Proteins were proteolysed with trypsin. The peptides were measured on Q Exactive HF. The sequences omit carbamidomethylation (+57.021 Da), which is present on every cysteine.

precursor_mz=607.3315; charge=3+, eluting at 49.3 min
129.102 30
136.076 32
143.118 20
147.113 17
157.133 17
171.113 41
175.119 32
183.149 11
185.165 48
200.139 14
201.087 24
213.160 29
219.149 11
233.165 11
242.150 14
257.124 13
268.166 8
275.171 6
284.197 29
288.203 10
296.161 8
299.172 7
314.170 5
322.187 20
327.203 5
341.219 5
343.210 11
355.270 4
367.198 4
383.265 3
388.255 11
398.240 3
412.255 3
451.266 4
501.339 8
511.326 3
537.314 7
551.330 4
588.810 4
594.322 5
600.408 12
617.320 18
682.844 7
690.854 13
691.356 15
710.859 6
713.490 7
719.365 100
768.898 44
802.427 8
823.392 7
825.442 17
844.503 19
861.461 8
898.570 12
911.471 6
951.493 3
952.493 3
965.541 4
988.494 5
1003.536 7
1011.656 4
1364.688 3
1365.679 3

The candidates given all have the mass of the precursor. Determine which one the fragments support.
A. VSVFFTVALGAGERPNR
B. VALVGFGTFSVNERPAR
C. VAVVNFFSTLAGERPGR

VALVGFGTFSVNERPAR, candidate B. Compare the matched b and y ions: 1 for A, 11 for B and 3 for C.

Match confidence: 99%
Peak annotations: 719.37 y(13)^2+, 768.90 y(14)^2+, 171.11 b(2), 175.12 y(1), 284.20 b(3), 143.12 a(2), 617.32 y(11)^2+, 825.44 y(15)^2+, 691.36 y(12)^2+ M+1, 690.85 y(12)^2+, 343.21 y(3), 911.47 y(8)-NH3, 341.22 internal-ALVG, 588.81 y(10)^2+, 355.27 a(4), 383.27 b(4)